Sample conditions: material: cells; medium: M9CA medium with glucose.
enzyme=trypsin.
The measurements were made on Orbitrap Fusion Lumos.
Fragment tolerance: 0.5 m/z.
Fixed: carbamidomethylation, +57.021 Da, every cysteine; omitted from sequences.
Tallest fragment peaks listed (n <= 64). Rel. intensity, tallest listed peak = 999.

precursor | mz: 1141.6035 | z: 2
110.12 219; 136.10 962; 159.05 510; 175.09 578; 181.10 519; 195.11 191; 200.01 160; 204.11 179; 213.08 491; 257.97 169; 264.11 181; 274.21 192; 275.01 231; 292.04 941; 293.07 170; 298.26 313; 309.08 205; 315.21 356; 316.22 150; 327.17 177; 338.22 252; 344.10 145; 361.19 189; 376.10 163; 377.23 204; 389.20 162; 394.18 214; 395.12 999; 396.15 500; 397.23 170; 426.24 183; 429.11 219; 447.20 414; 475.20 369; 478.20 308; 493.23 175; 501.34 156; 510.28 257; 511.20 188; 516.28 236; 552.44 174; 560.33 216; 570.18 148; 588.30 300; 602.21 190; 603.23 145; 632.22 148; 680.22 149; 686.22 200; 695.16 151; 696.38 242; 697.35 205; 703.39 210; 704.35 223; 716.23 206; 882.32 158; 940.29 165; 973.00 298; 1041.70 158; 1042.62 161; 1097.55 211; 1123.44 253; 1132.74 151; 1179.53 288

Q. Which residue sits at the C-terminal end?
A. Residue: arginine (R).

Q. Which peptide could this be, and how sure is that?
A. LSHHLQQMQHALQQTVGAVR 99%

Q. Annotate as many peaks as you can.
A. 175.09 is y1; 274.21 is y2; 501.34 is y5; 602.21 is y6; 1042.62 is y10; 1179.53 is y11; 973.00 is y17(2+); 1041.70 is y18(2+); 338.22 is b3; 475.20 is b4; 588.30 is b5; 716.23 is b6; 327.17 is y3-18; 447.20 is a4; 560.33 is a5; 1132.74 is parent-18(2+); 110.12 is imm. H

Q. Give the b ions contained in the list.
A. b3, b4, b5 and b6.

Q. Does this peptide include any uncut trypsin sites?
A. It has none.

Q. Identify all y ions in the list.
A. y1, y2, y5, y6, y10, y11, y17 and y18.

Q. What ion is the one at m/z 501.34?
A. m/z 501.34 is labelled y5, which refers to the last 5 residues (VGAVR), charge 1+.